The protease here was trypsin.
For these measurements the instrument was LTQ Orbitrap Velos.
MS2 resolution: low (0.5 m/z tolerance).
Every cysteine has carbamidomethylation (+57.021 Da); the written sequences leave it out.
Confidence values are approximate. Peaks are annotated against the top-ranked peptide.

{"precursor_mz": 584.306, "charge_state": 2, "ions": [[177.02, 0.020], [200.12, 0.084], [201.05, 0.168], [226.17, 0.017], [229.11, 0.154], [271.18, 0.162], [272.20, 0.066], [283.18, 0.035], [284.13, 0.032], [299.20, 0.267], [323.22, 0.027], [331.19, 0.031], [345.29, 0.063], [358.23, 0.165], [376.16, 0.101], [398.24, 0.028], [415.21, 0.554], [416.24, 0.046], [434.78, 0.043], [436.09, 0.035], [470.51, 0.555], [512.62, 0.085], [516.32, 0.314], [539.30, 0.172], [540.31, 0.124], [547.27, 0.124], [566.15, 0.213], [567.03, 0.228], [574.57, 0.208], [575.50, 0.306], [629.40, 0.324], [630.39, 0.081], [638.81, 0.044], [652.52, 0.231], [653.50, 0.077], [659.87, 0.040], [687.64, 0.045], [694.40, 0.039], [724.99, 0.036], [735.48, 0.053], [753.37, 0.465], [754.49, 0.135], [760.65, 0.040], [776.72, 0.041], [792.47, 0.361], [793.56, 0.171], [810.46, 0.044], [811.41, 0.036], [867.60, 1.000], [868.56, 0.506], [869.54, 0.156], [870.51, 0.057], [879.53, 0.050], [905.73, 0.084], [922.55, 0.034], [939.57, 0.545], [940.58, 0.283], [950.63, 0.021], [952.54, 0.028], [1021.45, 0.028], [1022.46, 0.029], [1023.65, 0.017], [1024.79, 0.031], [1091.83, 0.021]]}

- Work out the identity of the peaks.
  415.21 -> y4 | 516.32 -> y5 | 629.40 -> y6 | 792.47 -> y7 | 939.57 -> y8 | 470.51 -> y8(2+) | 229.11 -> b2 | 376.16 -> b3 | 539.30 -> b4 | 753.37 -> b6 | 810.46 -> b7 | 1021.45 -> b9 | 398.24 -> y4-17 | 922.55 -> y8-17 | 735.48 -> b6-18 | 201.05 -> a2 | 879.53 -> a8 | 358.23 -> y3 or b3-18 | 575.50 -> parent-18(2+) | 416.24 -> y4 13C | 630.39 -> y6 13C | 754.49 -> b6 13C | 793.56 -> y7 13C | 940.58 -> y8 13C

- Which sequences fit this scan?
  DIFYITGPNK (confidence 99%)

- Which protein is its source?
  Endoplasmin homolog (POPTR_005G241100, B9H4Z6, Populus trichocarpa), residues 570 to 579; the same sequence is also encoded elsewhere (other genes: 2).

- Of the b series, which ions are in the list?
  b2, b3, b4, b6, b7 and b9.

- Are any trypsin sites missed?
  None.

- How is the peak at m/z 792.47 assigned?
  The signal at m/z 792.47 is annotated y7: the last 7 residues (YITGPNK), charge 1+.